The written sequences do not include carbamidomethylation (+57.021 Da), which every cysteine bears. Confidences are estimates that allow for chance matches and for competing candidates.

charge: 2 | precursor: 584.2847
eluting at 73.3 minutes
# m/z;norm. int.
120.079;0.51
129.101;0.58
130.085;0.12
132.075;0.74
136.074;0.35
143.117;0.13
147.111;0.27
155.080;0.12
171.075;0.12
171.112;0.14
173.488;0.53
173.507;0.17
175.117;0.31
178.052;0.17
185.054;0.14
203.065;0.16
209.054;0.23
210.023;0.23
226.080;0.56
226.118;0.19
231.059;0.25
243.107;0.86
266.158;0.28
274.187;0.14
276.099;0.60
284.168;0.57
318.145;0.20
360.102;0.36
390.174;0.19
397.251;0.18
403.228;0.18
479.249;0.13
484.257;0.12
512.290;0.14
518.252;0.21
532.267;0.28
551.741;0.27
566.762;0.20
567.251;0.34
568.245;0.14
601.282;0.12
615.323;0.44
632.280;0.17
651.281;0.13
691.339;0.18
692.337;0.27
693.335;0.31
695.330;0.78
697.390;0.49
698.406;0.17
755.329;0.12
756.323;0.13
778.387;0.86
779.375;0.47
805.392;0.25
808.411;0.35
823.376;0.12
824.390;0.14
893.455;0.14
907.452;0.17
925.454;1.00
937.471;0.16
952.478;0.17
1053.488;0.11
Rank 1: NQFYSMLHK
Match confidence: very strong, 99%
PTMs: none; Molecular formula: C53H78N14O14S; Calculated mass: 1166.5543 Da; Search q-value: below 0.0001; Protein: Calcium homeostasis modulator protein 6 (Calhm6, Q8C9E8); Taxon: Mus musculus; Observed mass: 1166.555 Da; Residues the ladder does not order: N1-Q2, S5-M6
Annotated peaks: 147.11 [y1], 284.17 [y2], 397.25 [y3], 615.32 [y5], 778.39 [y6], 925.45 [y7], 243.11 [b2], 390.17 [b3], 129.10 [y1-18], 130.09 [y1-17], 266.16 [y2-18], 907.45 [y7-18], 518.25 [y8-18^2], 226.08 [b2-17], 120.08 [immonium F], 136.07 [immonium Y]

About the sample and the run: Sample species: Mus musculus. Enzymatic digestion was performed using trypsin. Note that the data were acquired on Orbitrap Fusion Lumos with HCD fragmentation.